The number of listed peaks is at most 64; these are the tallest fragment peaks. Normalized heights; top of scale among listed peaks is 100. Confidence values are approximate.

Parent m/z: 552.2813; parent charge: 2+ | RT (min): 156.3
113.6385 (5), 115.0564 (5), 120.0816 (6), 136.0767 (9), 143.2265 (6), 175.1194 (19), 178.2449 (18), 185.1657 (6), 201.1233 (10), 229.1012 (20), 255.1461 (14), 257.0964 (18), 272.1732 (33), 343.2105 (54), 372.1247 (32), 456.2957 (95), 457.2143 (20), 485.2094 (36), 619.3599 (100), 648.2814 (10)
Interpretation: C[Pyro-carbamidomethyl]LDLYLAPR, leaning
Marked peaks:
113.6385 5 ?
115.0564 5 ?
120.0816 6 ?
136.0767 9 immonium Y
143.2265 6 ?
175.1194 19 y1
178.2449 18 ?
185.1657 6 ?
201.1233 10 ?
229.1012 20 a2
255.1461 14 y2-NH3
257.0964 18 b2
272.1732 33 y2
343.2105 54 y3
372.1247 32 b3
456.2957 95 y4
457.2143 20 a4
485.2094 36 b4
619.3599 100 y5
648.2814 10 ?

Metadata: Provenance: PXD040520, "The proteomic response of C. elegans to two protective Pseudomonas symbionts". The specimen is from Caenorhabditis elegans. Sample details: material: whole body; genotype: wild type; treatment: Pseudomonas lurida MYb11; time: 12 h post L4 (young adult); medium: peptone-free medium plates. Proteins were subjected to digestion with trypsin. MS2 spectra: HCD, acquired on Orbitrap Fusion Lumos.